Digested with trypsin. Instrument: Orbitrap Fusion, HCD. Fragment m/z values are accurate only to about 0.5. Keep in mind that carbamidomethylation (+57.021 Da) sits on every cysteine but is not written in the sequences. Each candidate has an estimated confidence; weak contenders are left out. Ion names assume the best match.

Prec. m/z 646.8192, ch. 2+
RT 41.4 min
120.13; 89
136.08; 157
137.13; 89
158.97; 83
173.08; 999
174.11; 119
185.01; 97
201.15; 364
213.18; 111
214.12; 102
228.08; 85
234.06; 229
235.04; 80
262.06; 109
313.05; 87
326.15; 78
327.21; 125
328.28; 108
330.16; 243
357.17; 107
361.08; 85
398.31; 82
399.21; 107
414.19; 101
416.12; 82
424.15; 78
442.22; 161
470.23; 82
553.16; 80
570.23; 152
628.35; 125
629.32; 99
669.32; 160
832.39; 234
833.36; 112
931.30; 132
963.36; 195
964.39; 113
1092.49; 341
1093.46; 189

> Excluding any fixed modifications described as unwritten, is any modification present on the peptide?
Yes, the peptide carries a heavy SILAC label on K11.

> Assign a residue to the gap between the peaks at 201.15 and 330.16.
The gap is 129.01, which matches glutamate (E), residue mass 129.04.

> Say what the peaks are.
{"Y immonium": 136.08, "a2": 173.08, "b2": 201.15, "y3": 313.05, "y6-H2O++": 326.15, "b3": 330.16, "y4-H2O": 424.15, "y4": 442.22, "y5": 570.23, "y6": 669.32, "y7": 832.39, "y8 or b8-NH3": 963.36, "y9": 1092.49, "y9 isotope": 1093.46}

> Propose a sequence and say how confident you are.
SIEMYVQEASK[+8.0142], 99%